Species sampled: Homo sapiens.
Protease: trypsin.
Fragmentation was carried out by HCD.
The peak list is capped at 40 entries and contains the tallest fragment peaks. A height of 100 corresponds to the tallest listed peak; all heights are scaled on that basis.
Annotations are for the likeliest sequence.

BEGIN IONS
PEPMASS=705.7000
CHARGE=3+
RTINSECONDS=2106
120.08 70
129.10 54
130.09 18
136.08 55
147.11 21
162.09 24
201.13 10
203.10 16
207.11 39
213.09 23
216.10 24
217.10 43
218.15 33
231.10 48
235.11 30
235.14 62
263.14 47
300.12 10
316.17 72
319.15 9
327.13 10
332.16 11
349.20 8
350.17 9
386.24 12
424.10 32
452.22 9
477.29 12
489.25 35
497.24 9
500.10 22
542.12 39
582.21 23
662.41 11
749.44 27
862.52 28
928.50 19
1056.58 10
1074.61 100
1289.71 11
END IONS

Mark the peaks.
120.08 = imm. F; 129.10 = y(1)-H2O; 130.09 = y(1)-NH3; 136.08 = imm. Y; 147.11 = y(1); 201.13 = y(2)-NH3; 203.10 = int TE-CO; 207.11 = a(2); 213.09 = int PD; 216.10 = int SQ; 217.10 = b(2)-H2O; 218.15 = y(2); 231.10 = int TE; 235.11 = b(2); 235.14 = int VY-CO; 263.14 = int VY; 316.17 = b(3)-H2O; 332.16 = y(3)-NH3; 349.20 = y(3); 350.17 = int SVY; 386.24 = int LSGK; 477.29 = y(4); 497.24 = b(4); 662.41 = y(6); 749.44 = y(7); 862.52 = y(8); 1056.58 = y(10)-H2O; 1074.61 = y(10); 1289.71 = y(12)

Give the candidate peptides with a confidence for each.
{"FSVYVTESQPDLSGKKMAK": "99%"}

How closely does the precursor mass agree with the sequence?
Theory gives m/z 705.6979; the error is then +3.0 ppm.

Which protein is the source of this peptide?
Translation initiation factor eIF2B subunit alpha (EIF2B1, Q14232), residues 148 to 166.

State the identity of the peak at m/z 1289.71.
The peak at m/z 1289.71 is assigned to y(12), which represents the last 12 residues (SQPDLSGKKMAK), charge 1+.